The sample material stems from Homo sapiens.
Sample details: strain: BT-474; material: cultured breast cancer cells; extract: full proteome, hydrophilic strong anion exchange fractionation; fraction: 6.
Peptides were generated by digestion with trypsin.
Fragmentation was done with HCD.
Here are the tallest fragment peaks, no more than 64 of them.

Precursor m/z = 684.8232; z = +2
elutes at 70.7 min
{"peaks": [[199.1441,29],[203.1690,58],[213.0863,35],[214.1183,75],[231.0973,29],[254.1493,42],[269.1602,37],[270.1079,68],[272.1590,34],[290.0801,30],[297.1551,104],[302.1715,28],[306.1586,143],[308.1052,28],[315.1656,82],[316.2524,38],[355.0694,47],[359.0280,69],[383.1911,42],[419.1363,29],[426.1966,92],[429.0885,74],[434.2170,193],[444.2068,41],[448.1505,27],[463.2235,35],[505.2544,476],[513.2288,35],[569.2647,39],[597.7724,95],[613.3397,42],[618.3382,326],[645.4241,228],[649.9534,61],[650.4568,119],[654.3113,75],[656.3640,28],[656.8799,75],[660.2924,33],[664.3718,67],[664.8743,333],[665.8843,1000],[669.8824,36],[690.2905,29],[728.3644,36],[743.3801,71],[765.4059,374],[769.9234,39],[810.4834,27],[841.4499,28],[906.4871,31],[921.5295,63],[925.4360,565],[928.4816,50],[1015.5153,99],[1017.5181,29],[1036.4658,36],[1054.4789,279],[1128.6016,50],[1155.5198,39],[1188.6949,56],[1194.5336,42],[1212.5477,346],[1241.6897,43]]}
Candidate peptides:
* [Carbamyl]-LGTEC[Carbamidomethyl]FLAQMR (0.99)
Modifications: carbamylation on the N-terminus and carbamidomethylation on C5
Calculated mass: 1367.6326 Da
Explained intensity: 51%
Protein's organism: Homo sapiens
Matched peaks:
213.0863 internal-TE-H2O
214.1183 b2
231.0973 internal-TE
290.0801 internal-EC[Carbamidomethyl]
297.1551 b3-H2O
306.1586 y2
308.1052 internal-C[Carbamidomethyl]F
315.1656 b3
426.1966 b4-H2O
434.2170 y3
444.2068 b4
448.1505 internal-GTEC[Carbamidomethyl]
463.2235 y7 2+
505.2544 y4
569.2647 y9-H2O 2+
597.7724 y10-H2O 2+
618.3382 y5
765.4059 y6
925.4360 y7
1036.4658 y8-H2O
1054.4789 y8
1155.5198 y9
1194.5336 b10
1212.5477 y10